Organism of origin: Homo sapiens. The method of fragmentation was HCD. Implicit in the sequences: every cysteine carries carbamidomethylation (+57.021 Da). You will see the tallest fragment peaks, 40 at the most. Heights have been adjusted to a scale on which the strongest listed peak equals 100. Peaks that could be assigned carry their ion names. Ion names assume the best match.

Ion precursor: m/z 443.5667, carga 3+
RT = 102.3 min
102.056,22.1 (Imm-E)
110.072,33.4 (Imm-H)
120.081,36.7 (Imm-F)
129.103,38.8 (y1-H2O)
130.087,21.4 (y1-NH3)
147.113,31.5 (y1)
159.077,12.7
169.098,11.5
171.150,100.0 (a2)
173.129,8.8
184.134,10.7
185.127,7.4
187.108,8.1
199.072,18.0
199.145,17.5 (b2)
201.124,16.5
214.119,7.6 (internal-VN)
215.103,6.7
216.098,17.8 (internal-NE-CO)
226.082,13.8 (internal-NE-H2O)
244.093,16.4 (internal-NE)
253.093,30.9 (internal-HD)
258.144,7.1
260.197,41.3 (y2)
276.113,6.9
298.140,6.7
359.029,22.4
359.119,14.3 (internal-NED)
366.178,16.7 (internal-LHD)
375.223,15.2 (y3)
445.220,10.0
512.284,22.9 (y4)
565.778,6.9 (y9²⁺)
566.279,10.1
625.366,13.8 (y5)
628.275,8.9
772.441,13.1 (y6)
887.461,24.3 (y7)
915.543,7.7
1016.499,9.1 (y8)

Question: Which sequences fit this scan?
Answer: VVNEDFLHDLK
Reliability: confident
Lower-ranked matches: none found

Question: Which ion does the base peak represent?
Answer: The m/z 171.150 peak is a2, meaning the first 2 residues (VV), charge 1+, minus CO.

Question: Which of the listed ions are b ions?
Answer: b2.

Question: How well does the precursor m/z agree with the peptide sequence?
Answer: The calculated m/z is 443.5663, so the error is +0.8 ppm.

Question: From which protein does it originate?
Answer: Alkyldihydroxyacetonephosphate synthase, peroxisomal (AGPS, O00116), residues 159 to 169.